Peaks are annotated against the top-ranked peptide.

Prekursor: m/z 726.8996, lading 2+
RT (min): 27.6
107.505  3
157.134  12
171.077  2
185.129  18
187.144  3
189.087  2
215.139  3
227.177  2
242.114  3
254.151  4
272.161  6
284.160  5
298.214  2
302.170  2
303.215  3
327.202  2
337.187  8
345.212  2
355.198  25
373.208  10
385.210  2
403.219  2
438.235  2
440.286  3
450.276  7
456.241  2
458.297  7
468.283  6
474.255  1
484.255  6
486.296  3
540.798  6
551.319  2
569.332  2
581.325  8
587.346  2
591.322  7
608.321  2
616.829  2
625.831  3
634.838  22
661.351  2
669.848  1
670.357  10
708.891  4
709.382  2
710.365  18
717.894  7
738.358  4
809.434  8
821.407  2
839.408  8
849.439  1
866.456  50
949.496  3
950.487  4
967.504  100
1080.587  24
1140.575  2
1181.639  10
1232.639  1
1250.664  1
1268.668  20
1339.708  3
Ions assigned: a2 at 157.134 | internal ST-H2O at 171.077 | b2 at 185.129 | internal TI-CO at 187.144 | internal ST at 189.087 | internal TI at 215.139 | b3-H2O at 254.151 | b3 at 272.161 | internal STI-H2O at 284.160 | internal STI at 302.170 | y2 at 303.215 | a4 at 345.212 | b4-H2O at 355.198 | b4 at 373.208 | internal STIT at 403.219 | a5 at 458.297 | b5-H2O at 468.283 | y8^2 at 484.255 | b5 at 486.296 | y9^2 at 540.798 | b6-H2O at 569.332 | y4 at 581.325 | b6 at 587.346 | y10^2 at 591.322 | y11-H2O^2 at 625.831 | y11^2 at 634.838 | y12-H2O^2 at 661.351 | y12^2 at 670.357 | y5 at 710.365 | precursor-H2O^2 at 717.894 | y6 at 809.434 | y7 at 866.456 | y8-H2O at 949.496 | y8 at 967.504 | y9 at 1080.587 | y10 at 1181.639 | y11-H2O at 1250.664 | y11 at 1268.668 | y12 at 1339.708
Ranking:
1. LASTITGVEMFRK (high, 99%)
Modified residues: none
Monoisotopic mass: 1451.7806 Da
Error: +2.8 ppm
Intensity explained: 86%
Cleavages seen: 10 of 12
Source protein: Elongation factor Tu (tuf, F0RA37)
Residues: 253-265
Precursor neutral mass: 1451.785 Da

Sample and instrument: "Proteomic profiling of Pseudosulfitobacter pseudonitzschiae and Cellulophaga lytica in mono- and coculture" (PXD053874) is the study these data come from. Species listed for the study: Cellulophaga lytica and Pseudosulfitobacter pseudonitzschiae. Cells harvested from RMAR agar plates, lysed in SDS/DTT buffer by sonication, digested using protein aggregation capture on microparticles; nano-LC (nLC1000) Orbitrap Exploris 480 data-dependent MS/MS, label-free quantification with MaxQuant. Cleaved with trypsin. Mass spectrometer: Orbitrap Exploris 480. Fragmentation method: HCD.